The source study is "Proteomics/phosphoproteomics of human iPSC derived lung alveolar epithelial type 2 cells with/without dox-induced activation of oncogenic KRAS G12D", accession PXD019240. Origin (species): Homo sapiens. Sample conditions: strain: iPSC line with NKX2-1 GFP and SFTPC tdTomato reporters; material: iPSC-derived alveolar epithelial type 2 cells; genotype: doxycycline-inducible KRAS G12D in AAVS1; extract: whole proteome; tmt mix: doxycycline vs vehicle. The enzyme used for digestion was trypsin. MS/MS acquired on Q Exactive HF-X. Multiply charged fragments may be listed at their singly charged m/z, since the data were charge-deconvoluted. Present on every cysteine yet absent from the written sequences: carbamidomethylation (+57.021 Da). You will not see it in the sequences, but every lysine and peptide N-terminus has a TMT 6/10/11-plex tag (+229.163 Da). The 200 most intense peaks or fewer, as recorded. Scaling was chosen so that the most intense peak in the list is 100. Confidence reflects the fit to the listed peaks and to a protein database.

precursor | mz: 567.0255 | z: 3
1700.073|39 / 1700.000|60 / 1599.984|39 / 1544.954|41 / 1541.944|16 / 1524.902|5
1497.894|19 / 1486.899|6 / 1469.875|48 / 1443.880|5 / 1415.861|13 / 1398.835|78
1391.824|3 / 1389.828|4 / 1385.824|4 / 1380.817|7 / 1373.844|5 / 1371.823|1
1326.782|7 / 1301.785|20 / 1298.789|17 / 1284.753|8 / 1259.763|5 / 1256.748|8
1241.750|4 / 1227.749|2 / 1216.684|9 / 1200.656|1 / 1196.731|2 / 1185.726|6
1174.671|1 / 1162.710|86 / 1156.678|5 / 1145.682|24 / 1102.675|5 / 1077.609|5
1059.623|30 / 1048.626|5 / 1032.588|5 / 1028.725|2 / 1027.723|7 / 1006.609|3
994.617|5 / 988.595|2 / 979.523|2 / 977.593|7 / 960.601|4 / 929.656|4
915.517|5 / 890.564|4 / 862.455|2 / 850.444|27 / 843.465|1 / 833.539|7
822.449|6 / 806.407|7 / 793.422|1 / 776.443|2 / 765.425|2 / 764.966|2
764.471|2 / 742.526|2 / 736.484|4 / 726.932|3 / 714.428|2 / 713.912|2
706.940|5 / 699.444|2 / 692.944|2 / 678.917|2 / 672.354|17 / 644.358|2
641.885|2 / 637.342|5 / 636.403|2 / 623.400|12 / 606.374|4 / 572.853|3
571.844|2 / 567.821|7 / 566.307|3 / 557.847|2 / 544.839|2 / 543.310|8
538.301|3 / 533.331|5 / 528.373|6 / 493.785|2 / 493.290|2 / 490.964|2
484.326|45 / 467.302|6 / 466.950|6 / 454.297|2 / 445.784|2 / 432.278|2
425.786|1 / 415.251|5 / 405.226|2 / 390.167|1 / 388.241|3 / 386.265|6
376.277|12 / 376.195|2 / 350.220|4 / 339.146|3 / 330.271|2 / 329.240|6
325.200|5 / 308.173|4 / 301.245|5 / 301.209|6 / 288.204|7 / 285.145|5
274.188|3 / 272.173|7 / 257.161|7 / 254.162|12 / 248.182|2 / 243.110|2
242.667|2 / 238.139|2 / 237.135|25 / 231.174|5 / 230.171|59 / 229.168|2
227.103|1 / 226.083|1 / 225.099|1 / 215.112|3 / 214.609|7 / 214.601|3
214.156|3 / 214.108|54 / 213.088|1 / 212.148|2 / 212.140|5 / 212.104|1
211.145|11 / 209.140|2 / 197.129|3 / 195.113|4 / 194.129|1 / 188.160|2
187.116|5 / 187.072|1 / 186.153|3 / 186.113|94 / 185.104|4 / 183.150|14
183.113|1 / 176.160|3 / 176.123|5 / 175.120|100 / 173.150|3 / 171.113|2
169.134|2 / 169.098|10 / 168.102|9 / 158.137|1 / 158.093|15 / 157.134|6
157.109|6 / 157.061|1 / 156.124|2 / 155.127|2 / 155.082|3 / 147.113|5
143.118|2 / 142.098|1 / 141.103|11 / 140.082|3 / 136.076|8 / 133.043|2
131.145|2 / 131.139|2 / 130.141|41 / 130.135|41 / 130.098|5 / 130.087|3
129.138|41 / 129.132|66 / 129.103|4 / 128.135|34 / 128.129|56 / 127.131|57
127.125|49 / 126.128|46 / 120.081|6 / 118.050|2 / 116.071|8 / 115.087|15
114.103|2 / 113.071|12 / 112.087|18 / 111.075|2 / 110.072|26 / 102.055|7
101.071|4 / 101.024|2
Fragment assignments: 175.120 (y1 +R) | 288.204 (y2 +I) | 1027.723 (y7) | 301.209 (b1 +A) | 415.251 (b2 +N) | 543.310 (b3 +Q) | 672.354 (b4 +E) | 1298.789 (b8) | 157.109 (y1-H2O) | 158.093 (y1-NH3) | 644.358 (a4) | 101.071 (imm(Q)) | 102.055 (imm(E)) | 112.087 (imm(R-NH3)) | 230.171 (intact tag) | 126.128 (reporter ion) | 127.125 (reporter ion) | 127.131 (reporter ion) | 128.129 (reporter ion) | 128.135 (reporter ion) | 129.132 (reporter ion) | 129.138 (reporter ion) | 130.135 (reporter ion) | 130.141 (reporter ion) | 131.139 (reporter ion) | 131.145 (reporter ion) | 176.123 (y1 13C) | 231.174 (intact tag 13C) | 1028.725 (y7 13C)
Candidate: ANQEVAVKIIR 90%
Modifications: only the fixed ones
Monoisotopic mass: 1698.0558 Da
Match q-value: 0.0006
Protein match: Serine/threonine-protein kinase PRP4 homolog (PRP4K, Q13523)
Location: 710-720
Residues whose order the peaks leave open: V5-K8